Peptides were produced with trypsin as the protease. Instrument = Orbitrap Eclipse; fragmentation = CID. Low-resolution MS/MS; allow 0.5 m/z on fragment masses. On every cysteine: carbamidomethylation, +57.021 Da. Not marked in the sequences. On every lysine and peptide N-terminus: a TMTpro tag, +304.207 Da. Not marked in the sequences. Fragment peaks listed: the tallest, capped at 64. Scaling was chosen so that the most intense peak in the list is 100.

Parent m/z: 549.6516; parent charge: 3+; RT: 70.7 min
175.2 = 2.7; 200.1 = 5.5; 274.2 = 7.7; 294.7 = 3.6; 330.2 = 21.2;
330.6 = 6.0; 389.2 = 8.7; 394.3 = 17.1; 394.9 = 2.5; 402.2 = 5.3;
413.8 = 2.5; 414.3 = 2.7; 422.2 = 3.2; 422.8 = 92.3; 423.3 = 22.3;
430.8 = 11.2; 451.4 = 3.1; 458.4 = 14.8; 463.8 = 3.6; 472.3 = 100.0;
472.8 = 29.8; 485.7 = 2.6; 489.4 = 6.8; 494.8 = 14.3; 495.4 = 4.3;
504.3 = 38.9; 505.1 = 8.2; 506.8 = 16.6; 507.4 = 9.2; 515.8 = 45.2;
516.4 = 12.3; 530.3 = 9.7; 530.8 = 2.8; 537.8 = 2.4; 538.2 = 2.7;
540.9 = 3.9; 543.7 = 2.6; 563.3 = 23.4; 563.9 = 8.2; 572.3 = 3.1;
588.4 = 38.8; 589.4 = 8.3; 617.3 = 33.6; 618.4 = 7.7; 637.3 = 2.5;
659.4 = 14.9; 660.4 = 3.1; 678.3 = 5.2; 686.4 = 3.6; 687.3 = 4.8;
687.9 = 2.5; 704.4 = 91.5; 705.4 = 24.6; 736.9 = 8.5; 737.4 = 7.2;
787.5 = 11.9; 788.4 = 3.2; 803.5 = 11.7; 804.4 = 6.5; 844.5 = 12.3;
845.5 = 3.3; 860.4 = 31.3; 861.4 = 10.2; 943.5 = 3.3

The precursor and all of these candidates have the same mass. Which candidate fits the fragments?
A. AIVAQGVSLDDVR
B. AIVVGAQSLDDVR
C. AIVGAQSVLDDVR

A
The matched b and y ions number 18 for A, 11 for B and 11 for C.

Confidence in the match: 0.99
Peaks accounted for: y1 at 175.2 | y2 at 274.2 | y3 at 389.2 | y7++ at 402.2 | b6-H2O++ at 413.8 | b6++ at 422.8 | y8++ at 430.8 | b7++ at 472.3 | b2 at 489.4 | y9++ at 494.8 | y4 at 504.3 | y4 isotope at 505.1 | b8-H2O++ at 506.8 | b8++ at 515.8 | y10++ at 530.3 | b9-H2O++ at 563.3 | b3 at 588.4 | b3 isotope at 589.4 | y5 at 617.3 | y5 isotope at 618.4 | b4 at 659.4 | b4 isotope at 660.4 | y6-H2O at 686.4 | y6 at 704.4 | y6 isotope at 705.4 | b12++ at 736.9 | b5 at 787.5 | b5 isotope at 788.4 | y7 at 803.5 | y7 isotope at 804.4 | b6 at 844.5 | b6 isotope at 845.5 | y8 at 860.4 | y8 isotope at 861.4 | b7 at 943.5